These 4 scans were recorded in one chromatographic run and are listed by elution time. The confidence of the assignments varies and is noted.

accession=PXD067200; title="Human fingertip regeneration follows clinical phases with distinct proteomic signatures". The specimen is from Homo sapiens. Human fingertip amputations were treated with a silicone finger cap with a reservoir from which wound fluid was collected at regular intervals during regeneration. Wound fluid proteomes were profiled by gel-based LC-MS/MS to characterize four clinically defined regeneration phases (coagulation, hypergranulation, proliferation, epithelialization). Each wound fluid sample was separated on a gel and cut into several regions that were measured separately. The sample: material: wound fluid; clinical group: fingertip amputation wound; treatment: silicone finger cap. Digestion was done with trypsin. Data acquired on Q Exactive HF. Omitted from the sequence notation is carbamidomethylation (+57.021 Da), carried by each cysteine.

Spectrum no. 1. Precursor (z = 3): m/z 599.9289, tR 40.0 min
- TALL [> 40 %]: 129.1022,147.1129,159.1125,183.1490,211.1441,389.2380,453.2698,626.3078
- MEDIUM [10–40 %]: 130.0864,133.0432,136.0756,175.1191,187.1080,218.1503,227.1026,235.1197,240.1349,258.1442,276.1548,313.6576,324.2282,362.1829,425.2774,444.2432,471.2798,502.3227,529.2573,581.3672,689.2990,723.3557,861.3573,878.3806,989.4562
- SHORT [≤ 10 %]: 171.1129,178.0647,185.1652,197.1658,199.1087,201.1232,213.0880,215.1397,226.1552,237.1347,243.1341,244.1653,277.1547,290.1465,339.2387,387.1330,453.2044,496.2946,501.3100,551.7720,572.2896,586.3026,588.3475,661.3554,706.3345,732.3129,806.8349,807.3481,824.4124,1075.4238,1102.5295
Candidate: CPEPKSCDTPPPCPR
Match probability: 90%
Runners-up: none found
Mass error: +0.3 ppm | Bond coverage: 6 of 14
Marked peaks: a1 133.0432, y1 175.1191, y5^2 313.6576, y6^2 362.1829, b3 387.1330, y4 529.2573, y5 626.3078, y12^2 706.3345, y6 723.3557, y7 824.4124, b9 1075.4238

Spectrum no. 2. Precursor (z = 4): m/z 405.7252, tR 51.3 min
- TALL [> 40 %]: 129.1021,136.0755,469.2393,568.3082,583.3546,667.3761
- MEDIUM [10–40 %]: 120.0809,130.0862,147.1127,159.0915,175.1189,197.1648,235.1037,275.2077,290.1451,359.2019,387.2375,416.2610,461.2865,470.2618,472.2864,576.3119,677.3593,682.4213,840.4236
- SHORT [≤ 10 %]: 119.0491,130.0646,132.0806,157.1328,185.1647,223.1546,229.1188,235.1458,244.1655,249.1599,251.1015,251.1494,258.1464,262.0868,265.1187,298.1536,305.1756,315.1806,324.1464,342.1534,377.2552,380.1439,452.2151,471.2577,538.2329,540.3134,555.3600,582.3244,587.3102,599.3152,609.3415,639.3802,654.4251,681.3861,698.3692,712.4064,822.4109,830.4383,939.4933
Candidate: no peptide assigned

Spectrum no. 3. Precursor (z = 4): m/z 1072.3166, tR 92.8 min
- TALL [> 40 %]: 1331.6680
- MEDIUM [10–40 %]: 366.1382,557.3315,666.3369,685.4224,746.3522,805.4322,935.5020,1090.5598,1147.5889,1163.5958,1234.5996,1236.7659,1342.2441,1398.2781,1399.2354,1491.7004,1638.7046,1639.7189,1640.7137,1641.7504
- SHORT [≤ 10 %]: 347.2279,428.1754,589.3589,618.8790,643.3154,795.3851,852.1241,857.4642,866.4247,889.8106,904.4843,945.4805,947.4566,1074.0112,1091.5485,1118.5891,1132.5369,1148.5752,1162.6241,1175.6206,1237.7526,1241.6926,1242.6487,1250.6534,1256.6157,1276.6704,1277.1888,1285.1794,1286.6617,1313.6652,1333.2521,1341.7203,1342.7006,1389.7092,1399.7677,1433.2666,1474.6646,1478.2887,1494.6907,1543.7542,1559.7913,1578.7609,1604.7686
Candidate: KDTVIKPLLVEPEGLEKETTFNSLLCPSGGEVSEELSLK
Match probability: 90%
Runners-up: none found
Mass error: +1.9 ppm | Bond coverage: 15 of 38
Marked peaks: y3 347.2279, int PSGGE 428.1754, b5 557.3315, y5 589.3589, b11^2 618.8790, y13^2 666.3369, b6 685.4224, y14^2 746.3522, y7 805.4322, y8 904.4843, y10 1090.5598, y11 1147.5889, y12 1234.5996, b11 1236.7659, b22^2 1241.6926, b23-17^2 1276.6704, b23^2 1285.1794, y13-18 1313.6652, y13 1331.6680, b24^2 1341.7203, b25^2 1398.2781, y14-17 1474.6646, b26^2 1478.2887, y14 1491.7004, y15 1604.7686

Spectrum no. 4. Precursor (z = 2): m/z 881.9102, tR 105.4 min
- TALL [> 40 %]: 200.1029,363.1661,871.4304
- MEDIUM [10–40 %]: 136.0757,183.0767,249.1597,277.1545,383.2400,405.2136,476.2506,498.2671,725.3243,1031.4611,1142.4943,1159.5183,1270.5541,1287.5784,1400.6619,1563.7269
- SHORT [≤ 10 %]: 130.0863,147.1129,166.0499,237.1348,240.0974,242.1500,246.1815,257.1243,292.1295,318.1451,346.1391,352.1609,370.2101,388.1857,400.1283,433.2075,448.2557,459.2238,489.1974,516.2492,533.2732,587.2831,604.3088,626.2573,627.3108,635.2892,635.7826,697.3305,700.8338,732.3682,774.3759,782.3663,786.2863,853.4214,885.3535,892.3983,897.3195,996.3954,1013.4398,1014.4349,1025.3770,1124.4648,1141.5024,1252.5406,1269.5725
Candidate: no confident match